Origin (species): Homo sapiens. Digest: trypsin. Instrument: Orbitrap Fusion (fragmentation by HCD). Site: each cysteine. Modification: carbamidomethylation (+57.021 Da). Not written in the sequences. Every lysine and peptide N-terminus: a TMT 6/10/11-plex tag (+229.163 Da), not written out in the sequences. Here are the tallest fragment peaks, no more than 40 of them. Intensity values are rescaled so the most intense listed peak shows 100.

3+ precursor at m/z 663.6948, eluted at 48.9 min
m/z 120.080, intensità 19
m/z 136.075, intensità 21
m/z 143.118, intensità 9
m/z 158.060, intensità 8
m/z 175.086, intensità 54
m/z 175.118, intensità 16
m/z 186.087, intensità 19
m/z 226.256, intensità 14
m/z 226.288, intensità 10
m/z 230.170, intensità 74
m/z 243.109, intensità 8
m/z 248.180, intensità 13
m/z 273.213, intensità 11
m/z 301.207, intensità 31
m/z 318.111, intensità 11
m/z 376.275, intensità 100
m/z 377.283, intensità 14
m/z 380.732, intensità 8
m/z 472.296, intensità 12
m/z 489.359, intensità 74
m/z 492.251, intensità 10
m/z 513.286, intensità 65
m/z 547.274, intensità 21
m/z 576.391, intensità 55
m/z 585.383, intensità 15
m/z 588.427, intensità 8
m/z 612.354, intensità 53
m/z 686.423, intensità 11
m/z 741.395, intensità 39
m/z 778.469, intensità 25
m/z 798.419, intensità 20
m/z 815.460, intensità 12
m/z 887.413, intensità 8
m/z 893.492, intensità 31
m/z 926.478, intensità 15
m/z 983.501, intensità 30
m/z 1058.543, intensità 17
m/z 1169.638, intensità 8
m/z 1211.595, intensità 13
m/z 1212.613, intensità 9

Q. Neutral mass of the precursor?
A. 1988.063 Da. Working: subtract the proton mass 1.00728 from the m/z, then multiply by 3.

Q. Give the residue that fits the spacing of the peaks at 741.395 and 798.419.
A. The separation is 57.024, consistent with glycine (G) at residue mass 57.021.

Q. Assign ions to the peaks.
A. int. GQ = 186.087, tag ion = 230.170, int. GQG = 243.109, a1 = 273.213, b1 = 301.207, int. DW(ox) = 318.111, y1 = 376.275, y4-H2O^2+ = 380.732, y2 = 489.359, b3 = 513.286, y3 = 576.391, b4 = 612.354, b5 = 741.395, y4 = 778.469, b6 = 798.419, y5 = 893.492, b7 = 926.478, b8 = 983.501

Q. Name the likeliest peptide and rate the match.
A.
  APDVEGQGLDW(ox)SLK, probability 90%